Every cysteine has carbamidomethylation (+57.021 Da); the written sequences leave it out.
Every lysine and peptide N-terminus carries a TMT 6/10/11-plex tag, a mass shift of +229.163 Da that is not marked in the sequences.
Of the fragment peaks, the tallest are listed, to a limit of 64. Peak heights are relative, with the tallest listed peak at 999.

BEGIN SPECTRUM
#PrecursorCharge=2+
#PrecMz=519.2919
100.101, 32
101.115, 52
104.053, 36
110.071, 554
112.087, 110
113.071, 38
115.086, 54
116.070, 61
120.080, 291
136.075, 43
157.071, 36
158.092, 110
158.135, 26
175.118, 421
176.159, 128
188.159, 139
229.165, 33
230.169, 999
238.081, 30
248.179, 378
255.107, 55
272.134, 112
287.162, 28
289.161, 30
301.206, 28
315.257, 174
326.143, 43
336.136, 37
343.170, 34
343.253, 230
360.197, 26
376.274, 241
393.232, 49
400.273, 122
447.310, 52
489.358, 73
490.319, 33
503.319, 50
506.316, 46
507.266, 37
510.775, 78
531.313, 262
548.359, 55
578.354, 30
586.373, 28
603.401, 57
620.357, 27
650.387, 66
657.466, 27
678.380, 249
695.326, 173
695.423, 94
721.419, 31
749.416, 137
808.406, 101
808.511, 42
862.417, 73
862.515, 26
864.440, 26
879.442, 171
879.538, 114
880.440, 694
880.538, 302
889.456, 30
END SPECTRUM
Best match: LGMFANR
Estimated probability: 99%
Other contenders: none in contention
Calculated monoisotopic mass: 1036.5691 Da
Precursor error: +0.2 ppm
Matched intensity: 48%
Bond coverage: 6 of 6
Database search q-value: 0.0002
Source protein: Dystrophin (NEMVEDRAFT_v1g105253, A7S5C8)
Residues the ladder does not order: none
Fragment assignments: 104.053 is imm. M, 112.087 is imm. R-NH3, 120.080 is imm. F, 158.092 is y1-NH3+, 175.118 is y1+, 230.169 is cleaved tag, 272.134 is y2-NH3+, 289.161 is y2+, 315.257 is a1+, 336.136 is int GMF, 343.170 is y3-NH3+, 343.253 is b1+, 360.197 is y3+, 400.273 is b2+, 503.319 is a3+, 507.266 is y4+, 510.775 is prec-NH3++, 531.313 is b3+, 650.387 is a4+, 678.380 is b4+, 695.326 is y6+, 721.419 is a5+, 749.416 is b5+

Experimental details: Source species: Nematostella vectensis. Sample details: material: decellularized mesoglea (extracellular matrix). Protease for the digest: trypsin. Spectrometer: Q Exactive.